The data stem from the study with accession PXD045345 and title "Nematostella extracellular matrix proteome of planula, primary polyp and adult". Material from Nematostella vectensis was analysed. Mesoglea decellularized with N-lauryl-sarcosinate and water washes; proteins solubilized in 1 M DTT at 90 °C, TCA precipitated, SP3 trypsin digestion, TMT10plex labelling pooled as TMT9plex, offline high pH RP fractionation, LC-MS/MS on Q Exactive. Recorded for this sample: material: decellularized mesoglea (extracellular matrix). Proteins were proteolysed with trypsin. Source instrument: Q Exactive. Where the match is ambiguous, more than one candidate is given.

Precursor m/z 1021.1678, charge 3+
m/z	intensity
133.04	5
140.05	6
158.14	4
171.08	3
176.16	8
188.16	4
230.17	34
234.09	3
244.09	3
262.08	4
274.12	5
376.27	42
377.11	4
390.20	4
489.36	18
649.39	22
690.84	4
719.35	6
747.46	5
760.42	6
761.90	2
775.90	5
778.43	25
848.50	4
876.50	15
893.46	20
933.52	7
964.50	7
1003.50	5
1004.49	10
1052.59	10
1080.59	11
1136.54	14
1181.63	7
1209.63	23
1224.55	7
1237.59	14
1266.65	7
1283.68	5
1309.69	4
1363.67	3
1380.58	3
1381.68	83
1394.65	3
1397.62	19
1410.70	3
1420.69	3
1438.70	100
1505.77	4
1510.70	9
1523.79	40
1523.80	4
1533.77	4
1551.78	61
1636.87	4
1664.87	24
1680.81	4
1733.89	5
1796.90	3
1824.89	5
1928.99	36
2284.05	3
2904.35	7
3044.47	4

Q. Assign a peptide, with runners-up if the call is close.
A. [TMT6plex]-C[Carbamidomethyl]K[TMT6plex]EGFEGDGIIC[Carbamidomethyl]TDQDEC[Carbamidomethyl]LK[TMT6plex]
Chance of being right: 0.99

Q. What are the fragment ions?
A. Imm-C(cam) = 133.04, whole tag = 230.17, int(C[Carbamidomethyl]T-28) = 234.09, int(DQ) = 244.09, int(C[Carbamidomethyl]T) = 262.08, int(IC[Carbamidomethyl]) = 274.12, y1 = 376.27, int(C[Carbamidomethyl]TD) = 377.11, b1 = 390.20, y2 = 489.36, y3 = 649.39, b2 = 747.46, y4-18 = 760.42, y4 = 778.43, a3 = 848.50, b3 = 876.50, y5 = 893.46, b4 = 933.52, y6-18 = 1003.50, y6-17 = 1004.49, a5 = 1052.59, b5 = 1080.59, y7 = 1136.54, a6 = 1181.63, b6 = 1209.63, y8 = 1237.59, b7 = 1266.65, b8-18 = 1363.67, y9-17 = 1380.58, b8 = 1381.68, y9 = 1397.62, a9 = 1410.70, b9-18 = 1420.69, b9 = 1438.70, y10 = 1510.70, a10 = 1523.79, b10-18 = 1533.77, b10 = 1551.78, a11 = 1636.87, b11 = 1664.87, y12 = 1680.81, a12 = 1796.90, b12 = 1824.89, b16 = 2284.05

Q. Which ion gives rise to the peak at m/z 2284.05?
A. Peak at m/z 2284.05, assigned b16: the first 16 residues (CKEGFEGDGIICTDQD), charge 1+.

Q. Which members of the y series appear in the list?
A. y1, y2, y3, y4, y5, y7, y8, y9, y10 and y12.

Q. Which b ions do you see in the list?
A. b1, b2, b3, b4, b5, b6, b7, b8, b9, b10, b11, b12 and b16.